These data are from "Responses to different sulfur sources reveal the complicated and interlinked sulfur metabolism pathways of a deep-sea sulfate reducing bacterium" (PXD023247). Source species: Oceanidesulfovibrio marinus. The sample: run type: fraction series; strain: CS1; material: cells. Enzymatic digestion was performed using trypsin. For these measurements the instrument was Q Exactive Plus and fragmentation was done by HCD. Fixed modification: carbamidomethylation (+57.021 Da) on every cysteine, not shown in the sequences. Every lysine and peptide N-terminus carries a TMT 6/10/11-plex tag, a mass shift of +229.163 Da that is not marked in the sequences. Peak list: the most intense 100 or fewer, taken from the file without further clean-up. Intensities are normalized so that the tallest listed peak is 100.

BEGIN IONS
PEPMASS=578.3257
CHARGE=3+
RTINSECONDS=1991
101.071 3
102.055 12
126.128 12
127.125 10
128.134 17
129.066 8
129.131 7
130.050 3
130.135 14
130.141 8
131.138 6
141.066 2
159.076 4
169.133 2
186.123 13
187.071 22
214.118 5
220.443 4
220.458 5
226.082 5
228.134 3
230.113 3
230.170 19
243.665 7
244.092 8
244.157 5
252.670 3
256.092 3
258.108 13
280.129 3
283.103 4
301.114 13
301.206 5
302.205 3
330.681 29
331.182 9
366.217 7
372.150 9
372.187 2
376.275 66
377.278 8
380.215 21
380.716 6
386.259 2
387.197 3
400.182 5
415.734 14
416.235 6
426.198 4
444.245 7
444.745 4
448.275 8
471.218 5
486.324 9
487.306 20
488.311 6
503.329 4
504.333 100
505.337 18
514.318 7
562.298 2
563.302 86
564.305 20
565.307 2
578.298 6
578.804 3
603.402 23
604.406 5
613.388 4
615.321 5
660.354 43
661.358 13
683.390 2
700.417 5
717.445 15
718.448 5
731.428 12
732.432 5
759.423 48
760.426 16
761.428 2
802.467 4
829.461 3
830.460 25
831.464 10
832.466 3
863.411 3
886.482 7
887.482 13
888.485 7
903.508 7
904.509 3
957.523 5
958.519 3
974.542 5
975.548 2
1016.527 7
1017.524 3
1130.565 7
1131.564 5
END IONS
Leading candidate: AFDPVAGENVQK
Probability: 99%
PTMs: only the fixed ones
Calculated mass: 1731.9561 Da
Matched intensity: 83%
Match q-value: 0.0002
Neutral mass: 1731.955 Da
Residues the ladder does not order: none
Fragment matches: 376.28 y1+ +K, 504.33 y2+ +Q, 252.67 y2++, 603.40 y3+ +V, 302.21 y3++, 717.45 y4+ +N, 903.51 y6+ +GE, 974.54 y7+ +A, 301.21 b1+ +A, 448.28 b2+ +F, 563.30 b3+ +D, 660.35 b4+ +P, 759.42 b5+ +V, 830.46 b6+ +A, 887.48 b7+ +G, 1016.53 b8+ +E, 1130.57 b9+ +N, 486.32 y2-H2O+, 487.31 y2-NH3+, 244.16 y2-NH3++, 700.42 y4-NH3+, 829.46 y5-NH3+, 886.48 y6-NH3+, 957.52 y7-NH3+, 731.43 a5+, 802.47 a6+, 129.07 int AG, 159.08 int GE-CO, 186.12 int NV-CO, 187.07 int GE, 214.12 int NV, 226.08 int EN-H2O, 228.13 int VQ, 244.09 int EN, 258.11 int AGE, 283.10 int GEN-H2O, 301.11 int GEN, 372.15 int AGEN, 400.18 int GENV, 471.22 int ENVQ, 101.07 immonium Q, 102.06 immonium E, 230.17 intact tag, 126.13 reporter ion, 127.13 reporter ion, 128.13 reporter ion, 129.13 reporter ion, 130.14 reporter ion, 130.14 reporter ion, 131.14 reporter ion, 377.28 y1+ M+1, 488.31 y2-NH3+ M+1, 505.34 y2+ M+1, 564.31 b3+ M+1, 565.31 b3+ M+2, 604.41 y3+ M+1, 661.36 b4+ M+1, 718.45 y4+ M+1, 732.43 a5+ M+1, 760.43 b5+ M+1, 761.43 b5+ M+2, 831.46 b6+ M+1, 832.47 b6+ M+2, 888.49 b7+ M+1, 904.51 y6+ M+1, 958.52 y7-NH3+ M+1, 975.55 y7+ M+1, 1017.52 b8+ M+1, 1131.56 b9+ M+1